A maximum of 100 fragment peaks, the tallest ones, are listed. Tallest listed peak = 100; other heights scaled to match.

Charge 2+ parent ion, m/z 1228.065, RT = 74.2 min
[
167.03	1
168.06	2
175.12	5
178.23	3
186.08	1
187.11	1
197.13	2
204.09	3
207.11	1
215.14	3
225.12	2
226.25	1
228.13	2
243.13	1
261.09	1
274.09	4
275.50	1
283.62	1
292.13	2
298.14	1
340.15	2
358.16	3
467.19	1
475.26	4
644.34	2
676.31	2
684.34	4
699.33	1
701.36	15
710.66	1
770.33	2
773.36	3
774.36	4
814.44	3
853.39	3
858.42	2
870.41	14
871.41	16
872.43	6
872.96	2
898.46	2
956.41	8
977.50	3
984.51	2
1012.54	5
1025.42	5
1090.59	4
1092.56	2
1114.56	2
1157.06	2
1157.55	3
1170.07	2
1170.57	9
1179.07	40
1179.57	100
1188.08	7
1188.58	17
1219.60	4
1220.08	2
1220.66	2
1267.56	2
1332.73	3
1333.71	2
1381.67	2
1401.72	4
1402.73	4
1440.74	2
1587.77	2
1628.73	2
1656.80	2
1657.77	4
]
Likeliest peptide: [-17.0265]-QNSATERADS[+79.9663]IEIYIPEAQTR
How sure: 90%
Mods: cyclisation to pyroglutamate on the N-terminus and phosphorylation on S10
Bonds covered: 7 of 20
Protein match: Disks large-associated protein 2 (Dlgap2, Q8BJ42)
Location: 1038-1058
Measured neutral mass: 2454.115 Da
Residues the ladder does not order: Q1-D9, S10-E12, P16-E17, A18-T20
Peak assignments: {"precursor-H3PO4++ 13C": 1179.57, "precursor-H3PO4++": 1179.07, "y6": 701.36, "b9": 956.41, "y1": 175.12, "b10-H3PO4": 1025.42, "y4": 475.26, "y9": 1090.59, "y12-H3PO4 13C": 1402.73, "y12-H3PO4": 1401.72, "y6-NH3": 684.34, "y8": 977.50, "y7": 814.44, "b12-H3PO4": 1267.56, "b15-H3PO4": 1656.80, "internal PEA": 298.14, "b5-H2O": 467.19}

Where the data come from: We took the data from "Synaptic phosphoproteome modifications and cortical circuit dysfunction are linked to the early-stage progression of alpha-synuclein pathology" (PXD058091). The material is from Mus musculus. Cortex homogenized in ammonium bicarbonate with inhibitors, acetone precipitated, reduced/alkylated (iodoethanol), barocycler trypsin digestion, C18 desalting, PolyMAC phosphopeptide enrichment; nanoLC C18 160-min gradient, Orbitrap Fusion Lumos DDA HCD. Sample conditions: strain: C57; material: sensorimotor cortex homogenate; treatment: alpha-synuclein preformed fibrils; time: 3 months post-injection; extract: phosphopeptide enrichment (PolyMAC). The protease used was trypsin. Spectra from Orbitrap Fusion Lumos, fragmentation method HCD.